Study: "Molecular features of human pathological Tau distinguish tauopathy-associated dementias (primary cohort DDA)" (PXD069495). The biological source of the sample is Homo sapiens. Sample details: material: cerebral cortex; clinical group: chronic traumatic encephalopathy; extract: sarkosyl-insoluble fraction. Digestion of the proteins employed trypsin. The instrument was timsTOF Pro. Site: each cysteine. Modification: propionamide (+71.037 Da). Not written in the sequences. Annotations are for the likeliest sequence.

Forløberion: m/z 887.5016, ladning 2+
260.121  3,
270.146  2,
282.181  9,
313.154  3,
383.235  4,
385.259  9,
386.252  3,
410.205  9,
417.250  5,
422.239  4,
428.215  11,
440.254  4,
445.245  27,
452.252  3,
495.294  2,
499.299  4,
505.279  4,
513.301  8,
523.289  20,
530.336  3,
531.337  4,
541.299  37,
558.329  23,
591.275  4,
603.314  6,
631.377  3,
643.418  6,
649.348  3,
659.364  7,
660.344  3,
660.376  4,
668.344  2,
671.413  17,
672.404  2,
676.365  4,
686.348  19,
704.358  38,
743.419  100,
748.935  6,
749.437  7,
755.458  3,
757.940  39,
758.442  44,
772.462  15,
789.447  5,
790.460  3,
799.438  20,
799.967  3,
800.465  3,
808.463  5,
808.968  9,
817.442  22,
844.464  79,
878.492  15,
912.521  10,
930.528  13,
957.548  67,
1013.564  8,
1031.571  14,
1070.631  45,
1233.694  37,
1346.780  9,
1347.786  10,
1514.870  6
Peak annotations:
- y6+, 743.42
- y7+, 844.46
- y8+, 957.55
- y9+, 1070.63
- y13++ 13C, 758.44
- y13++, 757.94
- b7+, 704.36
- y10+, 1233.69
- b6+, 541.30
- internal PALY, 445.25
- internal PALYI, 558.33
- b8+, 817.44
- b6-H2O+, 523.29
- b8-H2O+, 799.44
- b7-H2O+, 686.35
- internal PALYIL, 671.41
- parent-H2O++, 878.49
- b10+, 1031.57
- b9+, 930.53
- b5+, 428.22
- b9-H2O+, 912.52
- y11+ 13C, 1347.79
- y11+, 1346.78
- y3+, 385.26
- internal PAL, 282.18
- y14++ 13C, 808.97
- b5-H2O+, 410.21
- a6+, 513.30
- b10-H2O+, 1013.56
- y13-H2O++ 13C, 749.44
- y13+, 1514.87
- y13-H2O++, 748.94
- a8+, 789.45
- y14++, 808.46
- a7+, 676.37
- y4+, 499.30
- b3+, 260.12
- internal ATP, 270.15
Likeliest peptide: SATPALYILTPFNPIR
Confidence: 99%
Modified residues: none | Elemental formula: C84H132N20O22 | Explained intensity: 89% | Bond coverage: 10 of 15 | Observed mass: 1772.989 Da | Specificity: one end was not made by the enzyme | Order taken from the database: S1-A2, P4-A5, P11-F12, P14-R16